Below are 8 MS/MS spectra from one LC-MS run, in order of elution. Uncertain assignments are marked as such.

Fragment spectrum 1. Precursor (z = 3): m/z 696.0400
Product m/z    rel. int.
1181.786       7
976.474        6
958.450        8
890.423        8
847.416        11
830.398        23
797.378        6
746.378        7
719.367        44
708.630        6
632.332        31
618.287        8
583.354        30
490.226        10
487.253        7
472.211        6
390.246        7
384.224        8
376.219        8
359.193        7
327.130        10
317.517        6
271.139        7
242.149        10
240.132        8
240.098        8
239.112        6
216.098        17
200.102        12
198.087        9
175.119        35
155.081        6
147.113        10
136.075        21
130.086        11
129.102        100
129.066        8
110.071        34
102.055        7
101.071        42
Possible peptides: {"KAAAQLLQSQAQQSGAQQTK isolated at M+1": "fairly high, 85%"}
Monoisotopic mass: 2084.0974 Da
Backbone bonds with an ion: 5 of 19
From protein: Septin-11 (SEPTIN11, Q9NVA2)
Neutral mass: 2085.098 Da (M+1 peak)
Order taken from the database: K1-L6, L7-Q13, G15-Q17, Q18-T19
Fragment ions: y1-H2O (129.102) | y7 (719.367) | imm Q (101.071) | y6 (632.332) | b6 (583.354) | y8-NH3 (830.398) | internal SGA (216.098) | y1-NH3 (130.086) | y1 (147.113) | internal SGA-H2O (198.087) | internal AAQL (384.224) | y9-NH3 (958.450) | y3 (376.219) | internal AAQ (271.139) | y4-NH3 (487.253) | y3-NH3 (359.193)

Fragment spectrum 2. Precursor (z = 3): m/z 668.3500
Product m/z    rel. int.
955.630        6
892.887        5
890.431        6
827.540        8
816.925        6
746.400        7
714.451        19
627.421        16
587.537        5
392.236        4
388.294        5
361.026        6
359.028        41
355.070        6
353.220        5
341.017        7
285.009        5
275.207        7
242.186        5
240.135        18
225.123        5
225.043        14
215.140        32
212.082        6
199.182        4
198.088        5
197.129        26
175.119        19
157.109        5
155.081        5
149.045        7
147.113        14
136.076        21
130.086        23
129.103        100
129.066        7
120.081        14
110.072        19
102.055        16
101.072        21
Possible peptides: {"ELQSM(+15.99)ADQEKISPAALKK": "fairly high, 90%"}
Monoisotopic mass: 2002.0405 Da
Backbone bonds with an ion: 8 of 17
From protein: Pyrroline-5-carboxylate reductase 2 (PYCR2, Q96C36)
Neutral mass: 2002.028 Da
Order taken from the database: E1-Q3, S4-E9, P13-A15
Fragment ions: y1-H2O (129.103) | a2 (215.140) | y1-NH3 (130.086) | imm Q (101.072) | y7 (714.451) | internal PAA (240.135) | a1 (102.055) | y6 (627.421) | y1 (147.113) | y8 (827.540) | y2 (275.207) | y9 (955.630) | y15 2+ (816.925) | b2-H2O (225.123) | internal PAAL (353.220) | y3 (388.294)

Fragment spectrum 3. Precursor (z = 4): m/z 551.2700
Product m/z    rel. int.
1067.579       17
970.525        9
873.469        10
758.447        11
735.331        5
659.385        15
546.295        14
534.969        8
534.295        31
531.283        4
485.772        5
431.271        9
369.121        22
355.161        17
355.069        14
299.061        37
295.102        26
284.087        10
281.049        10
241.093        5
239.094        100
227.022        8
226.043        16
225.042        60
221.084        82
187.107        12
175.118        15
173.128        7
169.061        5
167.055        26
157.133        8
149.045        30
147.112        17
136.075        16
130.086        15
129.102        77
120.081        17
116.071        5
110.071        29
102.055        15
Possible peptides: {"EGDVTSGM(+15.99)VKDPPDVLDRQK": "fairly high, 90%"}
Monoisotopic mass: 2201.0634 Da
Backbone bonds with an ion: 8 of 19
From protein: Zinc finger RNA-binding protein (ZFR, Q96KR1)
Neutral mass: 2201.051 Da
Order taken from the database: E1-D11, R18-Q19
Fragment ions: y1-H2O (129.102) | y9 2+ (534.295) | y1 (147.112) | y9 (1067.579) | y5 (659.385) | y1-NH3 (130.086) | a1 (102.055) | y4 (546.295) | y6 (758.447) | b3-H2O (284.087) | y7 (873.469) | y8 (970.525) | y3 (431.271) | b2-H2O (169.061) | y8 2+ (485.772)

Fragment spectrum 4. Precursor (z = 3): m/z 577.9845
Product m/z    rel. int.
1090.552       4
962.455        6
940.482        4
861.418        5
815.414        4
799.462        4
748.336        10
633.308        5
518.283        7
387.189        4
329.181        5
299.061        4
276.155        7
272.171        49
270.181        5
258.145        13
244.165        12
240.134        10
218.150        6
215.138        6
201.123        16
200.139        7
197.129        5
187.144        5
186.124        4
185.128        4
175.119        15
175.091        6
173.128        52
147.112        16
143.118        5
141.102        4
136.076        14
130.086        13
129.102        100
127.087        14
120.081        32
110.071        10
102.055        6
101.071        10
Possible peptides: {"TVAKLEKTIDDLEEK": "high, 99%"}
Monoisotopic mass: 1730.9302 Da
Backbone bonds with an ion: 8 of 14
From protein: Tropomyosin alpha-4 chain (TPM4, P67936)
Neutral mass: 1730.932 Da
Order taken from the database: T1-V2, A3-E6, K7-T8, L12-E13
Fragment ions: y1-H2O (129.102) | a2 (173.128) | y1 (147.112) | b2 (201.123) | y1-NH3 (130.086) | y2-H2O (258.145) | a3 (244.165) | y6 (748.336) | y2 (276.155) | y4 (518.283) | imm E (102.055) | y5 (633.308) | y7 (861.418) | y9 (1090.552) | y3-H2O (387.189)

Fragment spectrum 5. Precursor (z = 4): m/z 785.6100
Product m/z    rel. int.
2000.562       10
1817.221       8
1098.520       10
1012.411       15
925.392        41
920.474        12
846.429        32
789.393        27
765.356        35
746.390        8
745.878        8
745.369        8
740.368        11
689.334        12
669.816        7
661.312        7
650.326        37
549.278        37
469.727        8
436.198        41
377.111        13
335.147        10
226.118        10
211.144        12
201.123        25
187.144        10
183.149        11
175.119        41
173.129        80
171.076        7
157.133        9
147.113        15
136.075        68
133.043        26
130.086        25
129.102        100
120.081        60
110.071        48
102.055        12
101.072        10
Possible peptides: {"TVYC(+57.02)N(+0.98)VHKHEPLVLFC(+57.02)ESC(+57.02)DTLTC(+57.02)R": "medium, 75%", "TVYC(+57.02)NVHKHEPLVLFC(+57.02)ESC(+57.02)DTLTC(+57.02)R isolated at M+1": "very low, 15%"}
From protein: Transcription intermediary factor 1-beta (TRIM28, Q13263)
Neutral mass: 3138.411 Da
Fragment ions, taking the likeliest candidate: a2 (173.129) | imm Y (136.075) | imm F (120.081) | imm H (110.071) | y1 (175.119) | y3 (436.198) | y7 (925.392) | y5 (650.326) | y4 (549.278) | y6 (765.356) | b14 2+ (846.429) | imm C(cam) (133.043) | b2 (201.123) | y8 (1012.411) | internal C(+57.02)ES (377.111) | imm E (102.055) | internal PL (211.144) | b12 2+ (740.368) | internal PL-CO (183.149) | y2 (335.147)

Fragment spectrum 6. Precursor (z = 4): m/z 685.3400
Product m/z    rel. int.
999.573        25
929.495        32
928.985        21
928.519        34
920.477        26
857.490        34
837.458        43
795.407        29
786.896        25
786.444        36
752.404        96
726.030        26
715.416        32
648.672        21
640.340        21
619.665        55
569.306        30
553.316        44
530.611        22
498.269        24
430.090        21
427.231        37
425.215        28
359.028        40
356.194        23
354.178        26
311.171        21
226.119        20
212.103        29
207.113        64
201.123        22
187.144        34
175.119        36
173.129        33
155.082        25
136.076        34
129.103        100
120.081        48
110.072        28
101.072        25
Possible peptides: {"SFQSLAC(+57.02)SPGLPAADRLSYSGRPGSR isolated at M+1": "very low, 30%", "SFQ(+0.98)SLAC(+57.02)SPGLPAADRLSYSGRPGSR": "very low, 25%"}
Neutral mass: 2737.331 Da (M+1 peak)
Fragment ions, taking the likeliest candidate: a2 (207.113) | y18 3+ (619.665) | imm F (120.081) | y1 (175.119) | imm Y (136.076) | y18 2+ isotope (929.495) | y15 2+ (795.407) | y18-NH3 2+ (920.477) | imm Q (101.072) | y15-NH3 2+ (786.896) | y15 3+ (530.611) | y19 3+ (648.672) | y18 2+ (928.985)

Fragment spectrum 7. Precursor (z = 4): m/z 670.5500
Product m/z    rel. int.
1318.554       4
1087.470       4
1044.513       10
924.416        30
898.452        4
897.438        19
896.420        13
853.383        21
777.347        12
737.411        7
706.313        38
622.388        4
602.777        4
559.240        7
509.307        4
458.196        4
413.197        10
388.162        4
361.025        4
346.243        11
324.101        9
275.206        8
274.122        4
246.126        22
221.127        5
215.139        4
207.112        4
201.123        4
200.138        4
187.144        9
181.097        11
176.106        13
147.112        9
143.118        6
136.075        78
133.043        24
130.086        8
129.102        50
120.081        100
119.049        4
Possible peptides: {"FTARDDFAYC(+57.02)LNC(+57.02)FC(+57.02)DLYAKK isolated at M+1": "low, 60%", "FTARDDFAYC(+57.02)LN(+0.98)C(+57.02)FC(+57.02)DLYAKK": "very low, 30%"}
From protein: Four and a half LIM domains protein 2 (FHL2, Q14192)
Neutral mass: 2678.171 Da (M+1 peak)
Fragment ions, taking the likeliest candidate: imm F (120.081) | imm Y (136.075) | y1-H2O (129.102) | b6 (706.313) | b8 (924.416) | imm C(cam) (133.043) | internal C(+57.02)L-CO (246.126) | b7 (853.383) | y7 (897.438) | a8 (896.420) | y3 (346.243) | y8 (1044.513) | y1 (147.112) | internal YC(+57.02) (324.101) | y2 (275.206) | y1-NH3 (130.086) | y6 (737.411) | a2 (221.127) | y4 (509.307) | internal C(+57.02)LN (388.162) | b9 (1087.470) | internal AK (200.138) | y5 (622.388) | internal ARDD (458.196) | y9 2+ (602.777) | internal C(+57.02)L (274.122)

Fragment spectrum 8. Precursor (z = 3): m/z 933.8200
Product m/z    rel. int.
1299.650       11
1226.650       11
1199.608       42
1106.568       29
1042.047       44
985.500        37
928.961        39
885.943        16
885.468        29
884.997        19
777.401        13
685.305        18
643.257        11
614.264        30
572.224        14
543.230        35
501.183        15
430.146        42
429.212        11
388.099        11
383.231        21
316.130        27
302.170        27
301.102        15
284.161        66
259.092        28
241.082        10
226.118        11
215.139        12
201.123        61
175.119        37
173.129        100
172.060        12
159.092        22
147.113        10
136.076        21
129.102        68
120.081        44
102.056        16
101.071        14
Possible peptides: {"TVTVWELISSEYFTAEQRQELLR isolated at M+1": "fairly high, 90%"}
Monoisotopic mass: 2797.4287 Da
Backbone bonds with an ion: 9 of 22
From protein: Plectin (PLEC, Q15149)
Neutral mass: 2798.438 Da (M+1 peak)
Order taken from the database: T1-V2, S9-E11, Y12-L22
Fragment ions: a2 (173.129) | b3-H2O (284.161) | b2 (201.123) | y17 2+ (1042.047) | imm F (120.081) | y19 2+ (1199.608) | y15 2+ (928.961) | y16 2+ (985.500) | y1 (175.119) | y18 2+ (1106.568) | b3 (302.170) | internal WE (316.130) | imm W (159.092) | imm Y (136.076) | b4-H2O (383.231) | imm E (102.056) | imm Q (101.071) | y12 2+ (777.401) | internal WEL (429.212) | y10-NH3 (1226.650)

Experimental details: The sample is from Homo sapiens. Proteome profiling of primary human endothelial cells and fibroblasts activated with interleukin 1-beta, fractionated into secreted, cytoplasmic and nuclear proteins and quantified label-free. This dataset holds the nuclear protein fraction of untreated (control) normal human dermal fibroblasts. Conditions of this sample: material: primary fibroblasts; treatment: untreated control; extract: nuclear protein fraction; method: LC-MS/MS Q Exactive, data-dependent, label-free. Digested with trypsin. Tandem mass spectra were obtained by HCD.